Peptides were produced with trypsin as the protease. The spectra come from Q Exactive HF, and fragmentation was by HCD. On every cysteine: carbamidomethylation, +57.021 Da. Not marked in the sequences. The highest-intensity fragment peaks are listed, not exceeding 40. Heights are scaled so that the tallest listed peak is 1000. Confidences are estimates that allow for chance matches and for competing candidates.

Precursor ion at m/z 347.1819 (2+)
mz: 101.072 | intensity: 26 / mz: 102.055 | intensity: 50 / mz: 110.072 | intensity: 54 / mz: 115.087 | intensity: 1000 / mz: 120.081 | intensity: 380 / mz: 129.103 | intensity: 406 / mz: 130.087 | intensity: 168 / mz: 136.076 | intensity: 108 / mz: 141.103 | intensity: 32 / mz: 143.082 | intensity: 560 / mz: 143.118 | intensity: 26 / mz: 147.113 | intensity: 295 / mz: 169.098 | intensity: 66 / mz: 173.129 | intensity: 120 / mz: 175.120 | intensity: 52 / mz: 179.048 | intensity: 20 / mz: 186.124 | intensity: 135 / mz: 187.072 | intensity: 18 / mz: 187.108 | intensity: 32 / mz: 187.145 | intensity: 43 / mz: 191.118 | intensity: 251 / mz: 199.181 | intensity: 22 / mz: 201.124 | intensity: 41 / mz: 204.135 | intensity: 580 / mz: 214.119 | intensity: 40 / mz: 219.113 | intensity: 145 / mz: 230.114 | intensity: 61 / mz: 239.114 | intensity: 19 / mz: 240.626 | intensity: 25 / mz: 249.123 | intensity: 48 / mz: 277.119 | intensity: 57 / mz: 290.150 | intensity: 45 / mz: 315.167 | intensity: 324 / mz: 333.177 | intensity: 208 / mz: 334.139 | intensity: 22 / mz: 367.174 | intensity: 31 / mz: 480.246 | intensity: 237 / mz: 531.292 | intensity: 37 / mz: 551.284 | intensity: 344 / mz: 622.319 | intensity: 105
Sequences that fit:
#1 AAAFEGK: 0.99
Modified residues: none
Monoisotopic mass: 692.3493 Da
Error: -0.1 ppm
Matched intensity: 88%
Bond coverage: 6 of 6
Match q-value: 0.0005
Residues the ladder does not order: none
Peaks accounted for:
mz: 101.072 | intensity: 26 | ann: ? / mz: 102.055 | intensity: 50 | ann: immonium E / mz: 110.072 | intensity: 54 | ann: ? / mz: 115.087 | intensity: 1000 | ann: a2 / mz: 120.081 | intensity: 380 | ann: immonium F / mz: 129.103 | intensity: 406 | ann: y1-18 / mz: 130.087 | intensity: 168 | ann: y1-17 / mz: 136.076 | intensity: 108 | ann: ? / mz: 141.103 | intensity: 32 | ann: ? / mz: 143.082 | intensity: 560 | ann: b2 / mz: 143.118 | intensity: 26 | ann: ? / mz: 147.113 | intensity: 295 | ann: y1 / mz: 169.098 | intensity: 66 | ann: ? / mz: 173.129 | intensity: 120 | ann: ? / mz: 175.120 | intensity: 52 | ann: ? / mz: 179.048 | intensity: 20 | ann: ? / mz: 186.124 | intensity: 135 | ann: a3 / mz: 187.072 | intensity: 18 | ann: int. EG / mz: 187.108 | intensity: 32 | ann: y2-17 / mz: 187.145 | intensity: 43 | ann: ? / mz: 191.118 | intensity: 251 | ann: int. AF-28 / mz: 199.181 | intensity: 22 | ann: ? / mz: 201.124 | intensity: 41 | ann: ? / mz: 204.135 | intensity: 580 | ann: y2 / mz: 214.119 | intensity: 40 | ann: b3 / mz: 219.113 | intensity: 145 | ann: int. AF / mz: 230.114 | intensity: 61 | ann: ? / mz: 239.114 | intensity: 19 | ann: ? / mz: 240.626 | intensity: 25 | ann: y4^2 / mz: 249.123 | intensity: 48 | ann: int. FE-28 / mz: 277.119 | intensity: 57 | ann: int. FE / mz: 290.150 | intensity: 45 | ann: int. AAF / mz: 315.167 | intensity: 324 | ann: y3-18 / mz: 333.177 | intensity: 208 | ann: y3 / mz: 334.139 | intensity: 22 | ann: int. FEG / mz: 367.174 | intensity: 31 | ann: ? / mz: 480.246 | intensity: 237 | ann: y4 / mz: 531.292 | intensity: 37 | ann: ? / mz: 551.284 | intensity: 344 | ann: y5 / mz: 622.319 | intensity: 105 | ann: y6